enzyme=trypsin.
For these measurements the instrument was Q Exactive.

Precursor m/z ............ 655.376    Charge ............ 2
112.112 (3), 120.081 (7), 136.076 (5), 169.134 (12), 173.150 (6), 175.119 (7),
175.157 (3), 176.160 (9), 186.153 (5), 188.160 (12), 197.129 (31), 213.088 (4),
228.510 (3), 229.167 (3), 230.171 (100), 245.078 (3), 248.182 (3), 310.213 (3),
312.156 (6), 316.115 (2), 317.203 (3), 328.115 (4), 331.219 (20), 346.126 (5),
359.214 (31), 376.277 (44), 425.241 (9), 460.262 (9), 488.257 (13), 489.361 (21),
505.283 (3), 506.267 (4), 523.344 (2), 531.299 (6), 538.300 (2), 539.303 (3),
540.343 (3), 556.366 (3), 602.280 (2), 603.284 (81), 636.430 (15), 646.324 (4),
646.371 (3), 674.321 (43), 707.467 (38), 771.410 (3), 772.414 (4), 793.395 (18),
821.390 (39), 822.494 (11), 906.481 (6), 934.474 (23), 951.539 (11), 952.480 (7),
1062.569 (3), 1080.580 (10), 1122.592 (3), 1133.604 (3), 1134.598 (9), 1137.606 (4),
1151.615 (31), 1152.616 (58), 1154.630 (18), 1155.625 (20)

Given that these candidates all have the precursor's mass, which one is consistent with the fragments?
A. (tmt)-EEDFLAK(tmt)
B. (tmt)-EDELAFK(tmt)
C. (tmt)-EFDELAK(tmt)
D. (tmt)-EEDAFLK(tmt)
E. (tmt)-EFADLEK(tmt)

Answer: D ((tmt)-EEDAFLK(tmt)).

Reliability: 99%
Ions assigned: imm F = 120.081, intact tag = 230.171, ED internal = 245.078, EDA internal = 316.115, a1 = 331.219, b1 = 359.214, y1 = 376.277, a2 = 460.262, b2 = 488.257, y2 = 489.361, b3 = 603.284, y3 = 636.430, a4 = 646.324, p-H2O(2+) = 646.371, b4 = 674.321, y4 = 707.467, a5 = 793.395, b5 = 821.390, y5 = 822.494, a6 = 906.481, b6 = 934.474, y6 = 951.539